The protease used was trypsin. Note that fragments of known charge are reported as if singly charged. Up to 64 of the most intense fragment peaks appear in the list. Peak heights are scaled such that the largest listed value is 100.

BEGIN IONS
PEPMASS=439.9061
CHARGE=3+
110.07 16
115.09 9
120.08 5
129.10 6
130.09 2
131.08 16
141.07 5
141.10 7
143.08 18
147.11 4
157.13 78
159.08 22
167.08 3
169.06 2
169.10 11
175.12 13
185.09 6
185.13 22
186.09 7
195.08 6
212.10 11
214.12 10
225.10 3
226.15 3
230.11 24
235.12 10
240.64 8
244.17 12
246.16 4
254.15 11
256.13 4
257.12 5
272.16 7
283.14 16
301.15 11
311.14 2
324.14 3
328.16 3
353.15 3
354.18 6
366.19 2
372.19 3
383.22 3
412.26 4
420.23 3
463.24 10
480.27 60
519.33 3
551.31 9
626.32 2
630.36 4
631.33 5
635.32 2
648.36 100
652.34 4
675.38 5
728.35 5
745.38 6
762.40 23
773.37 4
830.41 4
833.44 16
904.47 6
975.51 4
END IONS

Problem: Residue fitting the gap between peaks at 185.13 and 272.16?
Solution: The interval measures 87.03 and matches serine (S), residue mass 87.03.

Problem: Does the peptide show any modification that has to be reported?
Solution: No reportable modification.

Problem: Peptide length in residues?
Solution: Length: 14 residues.

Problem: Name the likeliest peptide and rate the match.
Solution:
* ALSAAAANPAPHAR [near certain]

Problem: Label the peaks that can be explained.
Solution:
* 110.07 = imm(H)
* 115.09 = int. AA-CO
* 131.08 = int. SA-CO
* 141.07 = int. SA-H2O
* 141.10 = int. PA-CO
* 143.08 = int. AA
* 157.13 = a2+
* 159.08 = int. SA
* 169.10 = int. PA
* 175.12 = y1+
* 185.13 = b2+
* 186.09 = int. AN
* 212.10 = int. NP
* 214.12 = int. AAA
* 230.11 = int. SAA
* 235.12 = int. PH
* 240.64 = y4++
* 244.17 = a3+
* 246.16 = y2+
* 254.15 = b3-H2O+
* 257.12 = int. AAN
* 272.16 = b3+
* 283.14 = int. ANP
* 301.15 = int. SAAA
* 328.16 = int. AAAN
* 354.18 = int. AANP
* 366.19 = y3-NH3+
* 383.22 = y3+
* 463.24 = y4-NH3+
* 480.27 = y4+
* 551.31 = y5+
* 631.33 = y6-NH3+
* 648.36 = y6+
* 652.34 = b8-H2O+
* 745.38 = y7-NH3+
* 762.40 = y7+
* 833.44 = y8+
* 904.47 = y9+
* 975.51 = y10+

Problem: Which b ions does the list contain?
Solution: b2 and b3.

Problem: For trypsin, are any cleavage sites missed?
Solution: Missed cleavages: none.

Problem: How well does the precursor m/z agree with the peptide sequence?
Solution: By calculation the m/z is 439.9056, which means an error of +1.2 ppm.